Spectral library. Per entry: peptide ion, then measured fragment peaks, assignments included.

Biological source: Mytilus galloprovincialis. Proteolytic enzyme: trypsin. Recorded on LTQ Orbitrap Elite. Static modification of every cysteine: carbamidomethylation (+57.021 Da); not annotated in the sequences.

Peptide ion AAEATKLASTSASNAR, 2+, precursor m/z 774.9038
ion 864.42: 1000 (y9)
ion 977.50: 975 (y10)
ion 129.10: 737
ion 272.12: 589 (b3)
ion 143.08: 504 (b2)
ion 793.38: 492 (y8)
ion 1105.60: 271 (y11)
ion 230.15: 266 (internal TK)
ion 175.12: 221 (y1)
ion 115.09: 198 (a2)
ion 201.09: 168 (internal AE)
ion 102.05: 152 (E immonium)
ion 173.09: 129 (internal AT)
ion 846.40: 122 (y9-H2O)
ion 1077.20: 113
ion 706.35: 111 (y7)
ion 605.30: 106 (y6)
ion 1542.63: 106
ion 1206.64: 102 (y12)
ion 229.13: 102 (y2-NH3)
ion 943.52: 98
ion 1558.74: 95
ion 1452.42: 93
ion 1463.93: 92
ion 212.14: 89 (internal TK-H2O)
ion 284.12: 80
ion 329.14: 79
ion 1313.48: 78
ion 1165.60: 77
ion 990.22: 76
ion 1055.94: 73
ion 574.40: 70
ion 776.76: 68
ion 1137.80: 67
ion 912.80: 67
ion 726.84: 65
ion 872.79: 65
ion 647.24: 64
ion 447.23: 63 (y4)
ion 552.48: 61
ion 726.19: 61
ion 685.39: 60 (b7)
ion 726.45: 59
ion 560.64: 57
ion 810.81: 57
ion 552.52: 55
ion 561.94: 55
ion 244.13: 54 (a3)
ion 155.12: 54
ion 159.55: 53
ion 405.50: 52
ion 213.12: 52
ion 266.11: 50
ion 158.09: 50 (y1-NH3)
ion 137.12: 50
ion 529.75: 49
ion 357.32: 49
ion 246.16: 49 (y2)
ion 293.82: 49
ion 285.70: 47
ion 108.35: 47
ion 343.16: 47 (b4)
ion 301.15: 46
ion 112.81: 46
Estimated confidence: confident

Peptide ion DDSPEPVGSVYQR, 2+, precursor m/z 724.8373
ion 905.48: 1000 (y8)
ion 709.36: 535 (y6)
ion 169.13: 296 (internal PV-CO)
ion 231.06: 266 (b2)
ion 175.12: 265 (y1)
ion 808.43: 248 (y7)
ion 227.10: 243 (internal PE)
ion 199.11: 239 (internal PE-CO)
ion 203.07: 183 (a2)
ion 185.06: 147
ion 257.25: 141
ion 1034.53: 131 (y9)
ion 1131.58: 122 (y10)
ion 136.08: 115 (Y immonium)
ion 259.27: 105
ion 185.09: 105 (internal SP)
ion 129.10: 103
ion 230.17: 98
ion 226.12: 97
ion 197.13: 97 (internal PV)
ion 253.25: 96
ion 259.26: 95
ion 1016.51: 95 (y9-H2O)
ion 887.48: 94 (y8-H2O)
ion 652.34: 93 (y5)
ion 466.24: 92 (y3)
ion 888.46: 87 (y8-NH3)
ion 255.26: 87
ion 131.14: 78
ion 286.15: 76 (y2-NH3)
ion 255.25: 74
ion 341.18: 71 (internal PVGS)
ion 432.19: 70
ion 300.08: 69 (b3-H2O)
ion 449.21: 68 (y3-NH3)
ion 323.17: 65
ion 313.19: 63
ion 296.12: 63 (internal SPE-H2O)
ion 110.07: 63
ion 1393.97: 62
ion 565.31: 61 (y4)
ion 167.08: 59 (internal SP-H2O)
ion 1226.30: 59
ion 126.13: 54
ion 288.20: 52
ion 1270.84: 52
ion 292.13: 50 (internal YQ)
ion 318.09: 50 (b3)
ion 1273.33: 50
ion 314.14: 49 (internal SPE)
ion 1388.66: 49
ion 1442.05: 49
ion 1054.69: 48
ion 120.08: 46
ion 1225.70: 46
ion 209.09: 45 (internal PE-H2O)
ion 141.10: 45
ion 657.54: 45
ion 303.18: 45 (y2)
ion 1164.21: 44
ion 1335.29: 44
ion 1232.58: 44
ion 966.78: 43
ion 282.11: 43
Estimated confidence: confident